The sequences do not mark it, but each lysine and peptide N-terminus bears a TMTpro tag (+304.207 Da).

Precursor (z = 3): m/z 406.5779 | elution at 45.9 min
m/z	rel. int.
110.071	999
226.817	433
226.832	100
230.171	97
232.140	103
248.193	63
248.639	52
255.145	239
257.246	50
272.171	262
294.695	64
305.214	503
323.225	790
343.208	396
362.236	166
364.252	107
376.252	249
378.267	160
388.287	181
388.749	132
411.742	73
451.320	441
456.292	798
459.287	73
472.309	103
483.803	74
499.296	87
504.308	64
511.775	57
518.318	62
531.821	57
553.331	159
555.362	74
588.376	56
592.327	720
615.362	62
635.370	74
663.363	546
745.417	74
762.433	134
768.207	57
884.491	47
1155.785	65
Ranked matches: {"ATDAVIAPR": "almost certain, 99%"}
Modifications: only the fixed ones; Molecular formula: C47[13C]7H93N13[15N]2O16; Theoretical neutral mass: 1216.7100 Da; Precursor mass error: +1.5 ppm; Matched intensity: 45%; Cleavages seen: 6 of 8; Observed mass: 1216.712 Da
Fragment annotation: 255.145 (y2-NH3), 272.171 (y2), 305.214 (whole tag), 343.208 (y3), 376.252 (b1), 456.292 (y4), 459.287 (b2-H2O), 555.362 (y5), 592.327 (b3), 635.370 (a4), 663.363 (b4), 762.433 (b5)

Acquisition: The digest was prepared with trypsin. Instrument of acquisition: Orbitrap Fusion Lumos.